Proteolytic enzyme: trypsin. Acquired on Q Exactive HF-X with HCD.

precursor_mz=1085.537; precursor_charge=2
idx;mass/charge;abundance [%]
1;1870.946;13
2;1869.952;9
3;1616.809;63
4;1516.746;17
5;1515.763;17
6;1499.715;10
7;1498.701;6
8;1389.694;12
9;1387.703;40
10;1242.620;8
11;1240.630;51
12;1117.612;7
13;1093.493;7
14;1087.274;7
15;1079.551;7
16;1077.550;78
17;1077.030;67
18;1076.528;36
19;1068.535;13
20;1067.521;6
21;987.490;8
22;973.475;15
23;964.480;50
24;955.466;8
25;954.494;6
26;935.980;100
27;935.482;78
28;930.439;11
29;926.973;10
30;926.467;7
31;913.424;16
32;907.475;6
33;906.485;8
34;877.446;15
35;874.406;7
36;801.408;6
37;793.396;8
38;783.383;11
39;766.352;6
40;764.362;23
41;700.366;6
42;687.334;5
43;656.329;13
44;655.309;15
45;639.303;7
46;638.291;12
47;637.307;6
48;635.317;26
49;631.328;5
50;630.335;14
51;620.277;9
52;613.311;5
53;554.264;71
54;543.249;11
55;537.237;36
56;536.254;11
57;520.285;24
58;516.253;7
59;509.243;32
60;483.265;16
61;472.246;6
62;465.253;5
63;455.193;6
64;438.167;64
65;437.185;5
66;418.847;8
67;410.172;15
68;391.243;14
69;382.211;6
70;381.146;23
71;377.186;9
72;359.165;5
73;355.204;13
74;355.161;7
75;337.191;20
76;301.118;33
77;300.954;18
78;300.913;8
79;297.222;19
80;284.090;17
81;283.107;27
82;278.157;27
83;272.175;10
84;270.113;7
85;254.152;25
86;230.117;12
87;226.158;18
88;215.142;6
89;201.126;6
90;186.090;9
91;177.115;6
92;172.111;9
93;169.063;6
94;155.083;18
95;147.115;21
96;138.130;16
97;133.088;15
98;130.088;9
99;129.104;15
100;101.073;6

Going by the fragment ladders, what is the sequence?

Charge 2+ and m/z 1085.537 put the neutral mass of the precursor at 2169.059 Da.

The y series is read from the C-terminus and starts from water plus a proton (19.018):
y1 147.115: +128.097 = K
y2 278.157: +131.042 = M
y3 391.243: +113.086 = L/I
y4 520.285: +129.042 = E
y5 635.317: +115.032 = D
y6 764.362: +129.045 = E
y7 877.446: +113.084 = L/I
y8 964.480: +87.034 = S
y10 1240.630: +276.150 = maybe L/I + Y; order not shown
y11 1387.703: +147.073 = F
y12 1515.763: +128.060 = Q
y13 1616.809: +101.046 = T
y ion 1869.952: +253.143 = maybe P + R; order not shown
Last y ion to whole peptide (MH+): 300.11 = maybe H + Y, or N + W; order not shown

Reading the b ions from the N-terminus, with a proton (1.007) as the start:
b2 186.090: +185.083 = maybe A + N, or G + Q; order not shown
b3 301.118: +115.028 = D
b5 455.193: +154.075 = maybe G + P; order not shown
b6 554.264: +99.071 = V
b7 655.309: +101.045 = T
b9 930.439: +275.130 = maybe F + Q, or K + M(+15.99); order not shown

Sequence with mass gaps: <gap 185.083>D<gap 154.075>VTQF<gap 276.150>SLEDELMK. I and L are not distinguished.

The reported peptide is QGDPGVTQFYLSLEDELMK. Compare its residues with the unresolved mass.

Gap 185.083 -> QG (185.080)
Gap 154.075 -> PG (154.074)
Gap 276.150 -> YL (276.147)
Its calculated mass is 2169.030 Da, and the precursor gives 2169.059.

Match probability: 99%
Peak labels:
935.980  y16^2 isotope
935.482  y16^2
554.264  b6
1077.030  parent-17^2
438.167  b5-17
1616.809  y13
1240.630  y10
964.480  y8
1387.703  y11
1076.528  parent-18^2
537.237  b6-17
301.118  b3
283.107  b3-18
278.157  y2
635.317  y5
254.152  int. PGV
520.285  y4
764.362  y6
381.146  b4-17
147.115  y1
155.083  int. PG
1515.763  y12
284.090  b3-17
483.265  int. PGVTQ
913.424  b9-17
129.104  y1-18
655.309  b7
877.446  y7
391.243  y3
630.335  int. PGVTQF
355.204  int. PGVT
1870.946  y16 isotope
230.117  int. TQ
1389.694  b13-17
638.291  b7-17
536.254  b6-18
930.439  b9
926.973  y16-17^2
1869.952  y16
377.186  int. TQF
186.090  b2
130.088  y1-17
270.113  int. GDP
926.467  y16-18^2
101.073  a1
201.126  int. VT
455.193  b5
169.063  b2-17
766.352  b8-17
637.307  b7-18
437.185  b5-18